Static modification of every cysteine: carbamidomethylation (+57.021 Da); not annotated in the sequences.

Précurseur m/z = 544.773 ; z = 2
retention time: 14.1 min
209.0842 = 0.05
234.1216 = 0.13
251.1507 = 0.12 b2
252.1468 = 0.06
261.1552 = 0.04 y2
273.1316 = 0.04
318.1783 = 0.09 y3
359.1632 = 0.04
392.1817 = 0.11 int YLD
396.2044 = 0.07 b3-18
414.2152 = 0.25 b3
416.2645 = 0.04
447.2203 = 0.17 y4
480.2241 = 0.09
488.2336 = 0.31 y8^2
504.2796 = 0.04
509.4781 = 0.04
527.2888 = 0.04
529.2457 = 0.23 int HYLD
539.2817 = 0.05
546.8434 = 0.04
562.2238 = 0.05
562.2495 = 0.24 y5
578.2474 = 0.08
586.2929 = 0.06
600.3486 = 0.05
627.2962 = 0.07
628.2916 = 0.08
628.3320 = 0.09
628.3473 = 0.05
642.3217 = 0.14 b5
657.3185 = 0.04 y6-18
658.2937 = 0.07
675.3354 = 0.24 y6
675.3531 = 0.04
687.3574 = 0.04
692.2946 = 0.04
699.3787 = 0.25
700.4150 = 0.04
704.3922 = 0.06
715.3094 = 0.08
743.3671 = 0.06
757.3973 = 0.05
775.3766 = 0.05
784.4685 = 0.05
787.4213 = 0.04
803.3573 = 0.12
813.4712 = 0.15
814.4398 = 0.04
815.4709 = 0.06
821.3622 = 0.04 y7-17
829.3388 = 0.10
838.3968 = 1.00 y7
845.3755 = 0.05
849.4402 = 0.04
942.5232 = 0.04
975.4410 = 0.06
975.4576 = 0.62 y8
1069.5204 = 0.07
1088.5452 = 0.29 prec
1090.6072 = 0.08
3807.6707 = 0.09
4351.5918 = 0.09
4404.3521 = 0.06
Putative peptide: LHYLDEGNK
Confidence: 0.99
PTMs: none | Chemical formula: C48H73N13O16 | Calculated monoisotopic mass: 1087.5298 Da | Share of listed intensity explained: 56% | Order not fixed by the main ion series: N8-K9

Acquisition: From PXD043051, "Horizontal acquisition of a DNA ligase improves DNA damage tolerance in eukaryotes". The sample analysed here came from Adineta vaga. Conditions of this sample: material: whole animal soluble protein extract. The peptides result from digestion with trypsin. The instrument in this experiment was timsTOF Pro.